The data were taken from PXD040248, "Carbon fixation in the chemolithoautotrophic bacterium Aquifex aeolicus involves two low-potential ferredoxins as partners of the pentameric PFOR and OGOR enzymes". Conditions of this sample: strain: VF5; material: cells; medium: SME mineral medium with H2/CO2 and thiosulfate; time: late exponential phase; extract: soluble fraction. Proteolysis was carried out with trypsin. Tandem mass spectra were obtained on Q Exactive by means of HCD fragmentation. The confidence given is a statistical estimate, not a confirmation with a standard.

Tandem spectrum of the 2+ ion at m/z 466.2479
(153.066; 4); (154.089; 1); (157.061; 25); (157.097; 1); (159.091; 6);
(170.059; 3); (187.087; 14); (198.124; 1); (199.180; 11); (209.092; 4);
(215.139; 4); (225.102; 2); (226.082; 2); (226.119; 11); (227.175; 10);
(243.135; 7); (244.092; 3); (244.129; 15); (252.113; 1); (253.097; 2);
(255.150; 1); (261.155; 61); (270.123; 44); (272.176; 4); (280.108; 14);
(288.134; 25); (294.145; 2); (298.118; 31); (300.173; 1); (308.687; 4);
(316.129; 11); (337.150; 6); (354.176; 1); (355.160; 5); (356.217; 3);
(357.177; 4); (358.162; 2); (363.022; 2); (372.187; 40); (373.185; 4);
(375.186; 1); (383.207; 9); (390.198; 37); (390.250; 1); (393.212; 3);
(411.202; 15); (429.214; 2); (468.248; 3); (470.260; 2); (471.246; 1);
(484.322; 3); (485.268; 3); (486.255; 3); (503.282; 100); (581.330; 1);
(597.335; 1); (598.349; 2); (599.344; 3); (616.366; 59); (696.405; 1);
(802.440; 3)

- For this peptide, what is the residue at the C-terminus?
  Lysine, written K.

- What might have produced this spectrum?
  {"EWILENK": 0.99}

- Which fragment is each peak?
  159.09 is immonium W; 199.18 is internal-IL-CO; 215.14 is internal-LE-CO; 226.08 is internal-EN-H2O; 227.18 is internal-IL; 243.14 is internal-LE; 244.09 is internal-EN; 244.13 is y2-NH3; 261.16 is y2; 288.13 is a2; 298.12 is b2-H2O; 300.17 is y5-NH3^2; 308.69 is y5^2; 316.13 is b2; 356.22 is internal-ILE; 357.18 is internal-LEN; 372.19 is y3-H2O; 390.20 is y3; 393.21 is y6-NH3^2; 411.20 is b3-H2O; 429.21 is b3; 470.26 is internal-ILEN; 485.27 is y4-H2O; 486.26 is y4-NH3; 503.28 is y4; 598.35 is y5-H2O; 599.34 is y5-NH3; 616.37 is y5; 802.44 is y6

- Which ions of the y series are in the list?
  y2, y3, y4, y5 and y6.

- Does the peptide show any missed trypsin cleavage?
  No, none.